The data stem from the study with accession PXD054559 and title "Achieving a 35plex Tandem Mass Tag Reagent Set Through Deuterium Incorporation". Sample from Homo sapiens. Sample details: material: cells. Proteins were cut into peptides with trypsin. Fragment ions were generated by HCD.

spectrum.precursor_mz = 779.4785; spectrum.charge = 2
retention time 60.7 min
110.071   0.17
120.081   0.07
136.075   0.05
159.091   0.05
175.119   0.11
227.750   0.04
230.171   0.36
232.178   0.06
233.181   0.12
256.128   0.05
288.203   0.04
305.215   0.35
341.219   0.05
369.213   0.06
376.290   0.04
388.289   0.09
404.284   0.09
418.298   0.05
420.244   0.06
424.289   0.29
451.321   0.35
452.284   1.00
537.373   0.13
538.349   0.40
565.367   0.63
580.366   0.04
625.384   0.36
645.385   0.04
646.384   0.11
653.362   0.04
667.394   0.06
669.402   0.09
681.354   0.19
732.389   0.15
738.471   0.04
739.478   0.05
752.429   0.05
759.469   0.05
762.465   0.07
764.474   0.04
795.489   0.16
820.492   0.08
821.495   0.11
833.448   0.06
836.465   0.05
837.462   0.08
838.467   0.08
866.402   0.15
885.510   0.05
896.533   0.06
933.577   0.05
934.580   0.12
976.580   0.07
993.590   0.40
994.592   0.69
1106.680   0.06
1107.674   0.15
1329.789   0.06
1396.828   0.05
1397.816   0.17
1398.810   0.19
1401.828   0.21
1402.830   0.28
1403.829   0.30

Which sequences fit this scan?
[+304.2071]-FLPTGISSK[+304.2071]
Conf.: 0.99

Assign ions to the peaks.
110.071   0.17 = none
120.081   0.07 = immonium F
136.075   0.05 = none
159.091   0.05 = none
175.119   0.11 = none
227.750   0.04 = none
230.171   0.36 = none
232.178   0.06 = none
233.181   0.12 = none
256.128   0.05 = int(PTG)
288.203   0.04 = none
305.215   0.35 = tag ion
341.219   0.05 = none
369.213   0.06 = int(LPTG)
376.290   0.04 = none
388.289   0.09 = none
404.284   0.09 = none
418.298   0.05 = none
420.244   0.06 = none
424.289   0.29 = a(1)
451.321   0.35 = y(1)
452.284   1.00 = b(1)
537.373   0.13 = a(2)
538.349   0.40 = y(2)
565.367   0.63 = b(2)
580.366   0.04 = none
625.384   0.36 = y(3)
645.385   0.04 = none
646.384   0.11 = none
653.362   0.04 = none
667.394   0.06 = none
669.402   0.09 = none
681.354   0.19 = none
732.389   0.15 = none
738.471   0.04 = y(4)
739.478   0.05 = none
752.429   0.05 = none
759.469   0.05 = none
762.465   0.07 = none
764.474   0.04 = none
795.489   0.16 = y(5)
820.492   0.08 = b(5)
821.495   0.11 = none
833.448   0.06 = none
836.465   0.05 = none
837.462   0.08 = none
838.467   0.08 = none
866.402   0.15 = none
885.510   0.05 = none
896.533   0.06 = y(6)
933.577   0.05 = b(6)
934.580   0.12 = none
976.580   0.07 = none
993.590   0.40 = y(7)
994.592   0.69 = none
1106.680   0.06 = y(8)
1107.674   0.15 = none
1329.789   0.06 = none
1396.828   0.05 = none
1397.816   0.17 = none
1398.810   0.19 = none
1401.828   0.21 = none
1402.830   0.28 = none
1403.829   0.30 = none

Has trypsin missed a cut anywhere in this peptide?
The peptide contains none.

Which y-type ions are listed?
y1, y2, y3, y4, y5, y6, y7 and y8.

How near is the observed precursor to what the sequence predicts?
Theoretical m/z 779.4784; mass error +0.1 ppm.